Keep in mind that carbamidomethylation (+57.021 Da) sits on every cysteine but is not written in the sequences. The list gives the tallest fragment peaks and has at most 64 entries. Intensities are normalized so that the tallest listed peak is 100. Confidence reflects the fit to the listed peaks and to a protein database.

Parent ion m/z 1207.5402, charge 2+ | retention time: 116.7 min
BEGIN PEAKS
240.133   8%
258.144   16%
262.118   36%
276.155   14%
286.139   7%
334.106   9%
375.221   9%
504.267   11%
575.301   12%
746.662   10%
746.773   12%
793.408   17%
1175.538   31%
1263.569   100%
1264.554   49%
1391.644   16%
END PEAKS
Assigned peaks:
y2-H2O 258.144
b2 262.118
y2 276.155
int(VGE) 286.139
int(GEM[Oxidation]) 334.106
y3 375.221
y4 504.267
y5 575.301
y7 793.408
precursor-CH4SO^2 1175.538
y11 1263.569
y12 1391.644
Possible sequences:
1. FNVGEM[Oxidation]AEEKPEEDFAAEVEK	fairly confident
Mods: oxidation on M6
Elemental formula: C104H156N24O40S
Calculated monoisotopic mass: 2413.0631 Da
Mass error: +1.1 ppm
Share of listed intensity explained: 78%
Backbone bonds with an ion: 8 of 20
Observed mass: 2413.066 Da
Order not fixed by the main ion series: F1-N2, V3-E9, P11-D14, F15-A16, E20-K21

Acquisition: Protein digestion was performed with trypsin. Instrument for these spectra: Orbitrap Fusion.